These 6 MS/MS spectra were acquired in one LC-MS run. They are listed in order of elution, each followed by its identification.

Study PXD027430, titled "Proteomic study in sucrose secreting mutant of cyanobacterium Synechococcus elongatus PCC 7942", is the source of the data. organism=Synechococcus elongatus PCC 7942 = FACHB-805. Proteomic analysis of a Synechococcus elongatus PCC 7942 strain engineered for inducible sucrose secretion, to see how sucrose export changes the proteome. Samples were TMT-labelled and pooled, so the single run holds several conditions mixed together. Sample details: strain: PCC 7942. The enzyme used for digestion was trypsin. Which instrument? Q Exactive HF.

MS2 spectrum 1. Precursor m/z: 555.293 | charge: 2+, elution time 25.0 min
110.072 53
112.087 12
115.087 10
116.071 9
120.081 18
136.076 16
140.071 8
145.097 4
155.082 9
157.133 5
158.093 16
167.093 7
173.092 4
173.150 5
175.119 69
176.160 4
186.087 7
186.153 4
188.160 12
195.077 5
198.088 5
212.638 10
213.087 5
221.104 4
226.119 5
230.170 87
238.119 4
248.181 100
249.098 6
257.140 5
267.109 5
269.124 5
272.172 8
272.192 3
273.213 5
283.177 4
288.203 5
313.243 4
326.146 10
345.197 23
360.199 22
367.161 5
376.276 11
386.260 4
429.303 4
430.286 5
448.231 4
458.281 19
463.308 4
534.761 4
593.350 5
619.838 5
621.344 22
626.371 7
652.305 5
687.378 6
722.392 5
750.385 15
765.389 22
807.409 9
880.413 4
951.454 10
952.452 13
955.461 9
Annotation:
* 175.119 = y1+
* 360.199 = y3+
* 652.305 = y5+
* 765.389 = y6+
* 345.197 = b1+
* 458.281 = b2+
* 621.344 = b3+
* 750.385 = b4+
* 807.409 = b5+
* 158.093 = y1-NH3+
* 430.286 = a2+
* 593.350 = a3+
* 722.392 = a4+
* 112.087 = Imm-R-NH3
* 136.076 = Imm-Y
* 230.170 = intact tag
Proposed peptide: [TMT6plex]-DLYEGQR (confidence 99%)
Elemental formula: C45[13C]4H77N12[15N]O16
Intensity explained: 44%
Protein match: Phycobiliprotein ApcE (apcE, P28035)
Position in protein: 560-566
Protein's organism: Synechococcus sp.
Neutral mass: 1108.571 Da

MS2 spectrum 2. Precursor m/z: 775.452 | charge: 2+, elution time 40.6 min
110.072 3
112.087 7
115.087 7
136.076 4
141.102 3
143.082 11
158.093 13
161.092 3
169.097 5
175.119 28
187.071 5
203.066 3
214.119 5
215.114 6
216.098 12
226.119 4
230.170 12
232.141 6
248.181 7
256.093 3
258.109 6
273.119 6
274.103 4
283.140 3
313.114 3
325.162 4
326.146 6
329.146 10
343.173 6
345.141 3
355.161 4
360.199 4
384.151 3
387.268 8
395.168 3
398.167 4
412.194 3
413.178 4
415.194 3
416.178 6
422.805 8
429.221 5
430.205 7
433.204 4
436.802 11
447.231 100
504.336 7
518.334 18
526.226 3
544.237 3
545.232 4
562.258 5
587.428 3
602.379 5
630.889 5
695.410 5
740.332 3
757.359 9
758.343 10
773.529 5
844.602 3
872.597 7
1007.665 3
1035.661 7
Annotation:
* 161.092 = y2+
* 587.428 = b1+
* 773.529 = b3+
* 872.597 = b4+
* 1035.661 = b5+
* 518.334 = b5++
* 602.379 = b7++
* 630.889 = b8++
* 695.410 = b9++
* 143.082 = y2-H2O+
* 329.146 = y4-H2O+
* 844.602 = a4+
* 1007.665 = a5+
* 136.076 = Imm-Y
* 230.170 = intact tag
Proposed peptide: [TMT6plex]-K[TMT6plex]VSVYPAGEAA (confidence 99%)
Elemental formula: C65[13C]8H118N14[15N]2O20
Intensity explained: 21%
Protein match: Large ribosomal subunit protein bL27 (rpmA, Q9Z3H6)
Position in protein: 78-88
Protein's organism: Synechococcus elongatus
Neutral mass: 1548.889 Da

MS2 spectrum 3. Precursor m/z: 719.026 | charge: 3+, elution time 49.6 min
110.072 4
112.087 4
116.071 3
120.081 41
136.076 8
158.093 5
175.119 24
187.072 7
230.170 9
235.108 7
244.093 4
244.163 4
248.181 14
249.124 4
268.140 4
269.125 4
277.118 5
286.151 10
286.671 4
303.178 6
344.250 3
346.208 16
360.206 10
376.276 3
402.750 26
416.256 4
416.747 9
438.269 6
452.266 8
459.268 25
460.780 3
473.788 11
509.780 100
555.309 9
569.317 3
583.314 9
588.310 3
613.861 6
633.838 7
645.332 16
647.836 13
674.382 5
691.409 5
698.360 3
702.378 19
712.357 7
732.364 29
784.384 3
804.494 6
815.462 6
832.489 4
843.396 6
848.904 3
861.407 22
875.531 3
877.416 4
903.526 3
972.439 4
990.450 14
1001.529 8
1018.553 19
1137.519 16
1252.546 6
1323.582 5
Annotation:
* 175.119 = y1+
* 303.178 = y2+
* 459.268 = y4+
* 588.310 = y5+
* 645.332 = y6+
* 732.364 = y7+
* 861.407 = y8+
* 990.450 = y9+
* 1137.519 = y10+
* 1252.546 = y11+
* 1323.582 = y12+
* 286.671 = b3++
* 360.206 = b4++
* 832.489 = b5+
* 416.747 = b5++
* 903.526 = b6+
* 452.266 = b6++
* 1018.553 = b7+
* 509.780 = b7++
* 583.314 = b8++
* 647.836 = b9++
* 712.357 = b10++
* 784.384 = b12++
* 848.904 = b13++
* 877.416 = b14++
* 158.093 = y1-NH3+
* 286.151 = y2-NH3+
* 843.396 = y8-H2O+
* 972.439 = y9-H2O+
* 555.309 = b3-NH3+
* 702.378 = b4-NH3+
* 815.462 = b5-NH3+
* 1001.529 = b7-NH3+
* 804.494 = a5+
* 875.531 = a6+
* 187.072 = internal EG
* 244.093 = internal GEG
* 249.124 = internal FE-CO
* 277.118 = internal FE
* 112.087 = Imm-R-NH3
* 120.081 = Imm-F
* 230.170 = intact tag
Proposed peptide: [TMT6plex]-REGFIADFEESGEGVQR (confidence 99%)
Elemental formula: C90[13C]4H144N25[15N]O32
Intensity explained: 77%
Protein match: Small ribosomal subunit protein uS8 (rpsH, Q31L20)
Position in protein: 42-58
Protein's organism: Synechococcus elongatus
Neutral mass: 2154.056 Da

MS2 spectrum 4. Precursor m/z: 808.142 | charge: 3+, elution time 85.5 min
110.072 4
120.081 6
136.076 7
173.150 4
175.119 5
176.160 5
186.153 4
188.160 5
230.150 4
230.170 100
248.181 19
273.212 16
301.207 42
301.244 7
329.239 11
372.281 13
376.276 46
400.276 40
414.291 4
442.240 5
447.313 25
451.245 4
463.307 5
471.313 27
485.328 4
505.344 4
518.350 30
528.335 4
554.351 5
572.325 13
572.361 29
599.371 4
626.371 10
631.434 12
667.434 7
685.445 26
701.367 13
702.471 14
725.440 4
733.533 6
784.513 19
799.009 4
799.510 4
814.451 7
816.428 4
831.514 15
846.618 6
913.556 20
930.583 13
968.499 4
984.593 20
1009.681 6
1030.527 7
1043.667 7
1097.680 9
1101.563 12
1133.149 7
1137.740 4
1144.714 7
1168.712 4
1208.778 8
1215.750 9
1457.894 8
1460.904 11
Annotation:
* 376.276 = y1+
* 733.533 = y2+
* 846.618 = y3+
* 1009.681 = y4+
* 505.344 = y4++
* 1137.740 = y5+
* 1208.778 = y6+
* 329.239 = b1+
* 400.276 = b2+
* 572.325 = b4+
* 701.367 = b5+
* 814.451 = b6+
* 1030.527 = b8+
* 1101.563 = b9+
* 301.244 = a1+
* 372.281 = a2+
* 136.076 = Imm-Y
* 230.170 = intact tag
Proposed peptide: [TMT6plex]-VAGDELSEAIAQYLK[TMT6plex]K[TMT6plex] (confidence 99%)
Elemental formula: C101[13C]12H187N22[15N]3O32
Intensity explained: 38%
Protein match: Cell shape-determining protein MreB (mreB, Q31RI7)
Position in protein: 183-198
Protein's organism: Synechococcus elongatus
Neutral mass: 2421.404 Da

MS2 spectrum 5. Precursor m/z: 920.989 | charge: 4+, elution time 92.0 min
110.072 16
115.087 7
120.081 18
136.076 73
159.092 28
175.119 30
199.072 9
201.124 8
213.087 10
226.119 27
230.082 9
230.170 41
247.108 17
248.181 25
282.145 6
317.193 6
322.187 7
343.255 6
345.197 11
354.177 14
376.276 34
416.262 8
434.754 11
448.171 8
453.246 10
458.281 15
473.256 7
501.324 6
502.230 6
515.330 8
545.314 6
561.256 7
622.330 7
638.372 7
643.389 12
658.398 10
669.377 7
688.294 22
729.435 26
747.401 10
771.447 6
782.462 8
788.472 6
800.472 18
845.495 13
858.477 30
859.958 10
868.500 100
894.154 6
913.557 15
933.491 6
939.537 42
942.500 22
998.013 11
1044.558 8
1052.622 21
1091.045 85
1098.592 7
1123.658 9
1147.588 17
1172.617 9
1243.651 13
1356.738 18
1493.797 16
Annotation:
* 175.119 = y1+
* 317.193 = y3+
* 416.262 = y4+
* 515.330 = y5+
* 643.389 = y6+
* 771.447 = y7+
* 868.500 = y8+
* 434.754 = y8++
* 939.537 = y9+
* 1052.622 = y10+
* 1123.658 = y11+
* 345.197 = b1+
* 458.281 = b2+
* 545.314 = b3+
* 658.398 = b4+
* 729.435 = b5+
* 858.477 = b6+
* 1044.558 = b7+
* 1172.617 = b8+
* 1243.651 = b9+
* 1356.738 = b10+
* 1493.797 = b11+
* 747.401 = b11++
* 859.958 = b13++
* 933.491 = b14++
* 998.013 = b15++
* 1091.045 = b17++
* 1147.588 = b18++
* 201.124 = internal LS
* 226.119 = internal PQ
* 322.187 = internal ALH
* 354.177 = internal PQQ
* 453.246 = internal PQQV
* 502.230 = internal PQFE
* 688.294 = internal PQFEAD
* 110.072 = Imm-H
* 120.081 = Imm-F
* 136.076 = Imm-Y
* 159.092 = Imm-W
* 230.170 = intact tag
Proposed peptide: [TMT6plex]-DLSLAEWQALHPQFEADIYTAIAPQQVVAAR (confidence 99%)
Elemental formula: C165[13C]4H259N42[15N]O49
Intensity explained: 76%
Neutral mass: 3679.927 Da

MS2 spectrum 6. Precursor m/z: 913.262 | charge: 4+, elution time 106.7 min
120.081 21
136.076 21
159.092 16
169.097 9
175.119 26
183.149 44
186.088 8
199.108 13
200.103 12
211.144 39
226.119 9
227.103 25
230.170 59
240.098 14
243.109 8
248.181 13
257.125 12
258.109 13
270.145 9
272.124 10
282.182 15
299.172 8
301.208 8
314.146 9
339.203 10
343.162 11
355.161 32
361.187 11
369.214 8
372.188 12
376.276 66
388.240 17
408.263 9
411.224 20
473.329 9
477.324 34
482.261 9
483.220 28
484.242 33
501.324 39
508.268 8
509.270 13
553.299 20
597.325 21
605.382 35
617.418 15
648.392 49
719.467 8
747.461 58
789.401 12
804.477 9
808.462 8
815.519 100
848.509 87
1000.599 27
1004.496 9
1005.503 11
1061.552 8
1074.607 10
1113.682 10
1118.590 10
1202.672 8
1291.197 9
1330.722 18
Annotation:
* 376.276 = y1+
* 477.324 = y2+
* 605.382 = y3+
* 815.519 = y5+
* 408.263 = y5++
* 1000.599 = y7+
* 1113.682 = y8+
* 388.240 = b2+
* 501.324 = b3+
* 648.392 = b4+
* 747.461 = b5+
* 848.509 = b6+
* 1074.607 = b8+
* 1202.672 = b9+
* 1330.722 = b10+
* 473.329 = a3+
* 719.467 = a5+
* 183.149 = internal PI-CO
* 186.088 = internal GQ
* 199.108 = internal TP
* 200.103 = internal AQ
* 211.144 = internal PI
* 226.119 = internal QP
* 227.103 = internal PE
* 240.098 = internal EQ-H2O
* 257.125 = internal QQ
* 258.109 = internal EQ
* 272.124 = internal AEA
* 282.182 = internal PIA
* 299.172 = internal LGQ
* 339.203 = internal QPI
* 343.162 = internal AEAA
* 355.161 = internal PEQ
* 411.224 = internal PIAE
* 482.261 = internal PIAEA
* 483.220 = internal PEQQ
* 553.299 = internal PIAEAA
* 120.081 = Imm-F
* 230.170 = intact tag
Proposed peptide: [TMT6plex]-SAIFVTPEQQPIAEAAIAAAAQELGQPIQTK[TMT6plex] (confidence 90%)
Elemental formula: C158[13C]8H271N39[15N]2O50
Intensity explained: 76%
Protein match: Peptide methionine sulfoxide reductase MsrA (msrA, Q31KF3)
Position in protein: 119-149
Protein's organism: Synechococcus elongatus
Neutral mass: 3649.019 Da